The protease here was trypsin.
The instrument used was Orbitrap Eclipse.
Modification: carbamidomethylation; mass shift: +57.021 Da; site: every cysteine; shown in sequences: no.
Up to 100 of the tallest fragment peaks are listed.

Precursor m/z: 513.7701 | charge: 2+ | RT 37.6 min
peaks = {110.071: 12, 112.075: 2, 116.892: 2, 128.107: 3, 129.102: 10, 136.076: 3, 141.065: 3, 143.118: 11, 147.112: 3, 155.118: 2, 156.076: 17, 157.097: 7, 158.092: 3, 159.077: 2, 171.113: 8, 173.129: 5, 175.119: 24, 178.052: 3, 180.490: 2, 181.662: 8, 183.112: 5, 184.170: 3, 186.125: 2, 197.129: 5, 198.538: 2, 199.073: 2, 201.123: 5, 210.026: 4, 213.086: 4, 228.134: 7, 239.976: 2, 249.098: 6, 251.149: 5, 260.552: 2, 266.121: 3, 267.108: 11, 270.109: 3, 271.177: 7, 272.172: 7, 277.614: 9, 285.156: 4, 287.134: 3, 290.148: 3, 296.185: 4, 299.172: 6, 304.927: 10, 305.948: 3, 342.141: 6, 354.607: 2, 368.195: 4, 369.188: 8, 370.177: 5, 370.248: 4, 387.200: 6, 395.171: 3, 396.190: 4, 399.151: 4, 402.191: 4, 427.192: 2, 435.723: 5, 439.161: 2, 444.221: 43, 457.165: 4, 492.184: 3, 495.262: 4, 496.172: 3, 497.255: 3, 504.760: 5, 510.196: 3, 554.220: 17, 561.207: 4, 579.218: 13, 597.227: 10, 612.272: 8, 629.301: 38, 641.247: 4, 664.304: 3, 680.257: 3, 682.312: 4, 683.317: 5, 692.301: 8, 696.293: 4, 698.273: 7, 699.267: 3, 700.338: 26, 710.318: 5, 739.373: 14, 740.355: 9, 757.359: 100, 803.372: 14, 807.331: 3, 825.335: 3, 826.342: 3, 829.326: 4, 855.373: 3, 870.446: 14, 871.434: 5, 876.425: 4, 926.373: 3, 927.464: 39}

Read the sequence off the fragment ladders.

Precursor: m/z 513.7701; charge: 2+; neutral mass: 1025.526 Da.

Series: y; read from: C-terminus; start: water plus a proton (19.018):
y1 175.119: +156.101 = R
y2 290.148: +115.029 = D
y3 387.200: +97.052 = P
y4 444.221: +57.021 = G
y6 629.301: +185.080 = perhaps A + N, or G + Q (order unknown)
y7 700.338: +71.037 = A
y8 757.359: +57.021 = G
y9 870.446: +113.087 = L/I
y10 927.464: +57.018 = G
Taking the last y ion from MH+ leaves 99.07 = V

Reading, N- to C-terminus: VGLGA[gap 185.080]GPDR (unresolved stretches are given as masses). L is written for L/I.

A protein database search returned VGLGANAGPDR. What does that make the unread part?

NA accounts for the 185.080 gap (calc. 185.080).
Calculated mass 1025.525 Da; observed 1025.526 Da.

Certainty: near certain
Peak labels: [(129.102, "a2"), (143.118, "GL-CO internal"), (157.097, "b2"), (158.092, "y1-NH3"), (171.113, "GL internal"), (175.119, "y1"), (213.086, "PD internal"), (228.134, "GLG internal"), (270.109, "GPD internal"), (290.148, "y2"), (299.172, "GLGA internal"), (369.188, "y3-H2O"), (370.177, "y3-NH3"), (387.200, "y3"), (427.192, "y4-NH3"), (435.723, "y9++"), (444.221, "y4"), (495.262, "b6-NH3"), (497.255, "y5-H2O"), (504.760, "precursor-H2O++"), (612.272, "y6-NH3"), (629.301, "y6"), (683.317, "y7-NH3"), (700.338, "y7"), (757.359, "y8"), (870.446, "y9"), (927.464, "y10")]
Probable co-eluting peptide: EHQDSIMGSPDGEH (3+), giving y1 156.076, b2 267.108, y3 342.141, b3 395.171, y4 457.165, b4 510.196, y5 554.220, b5 597.227, y7 698.273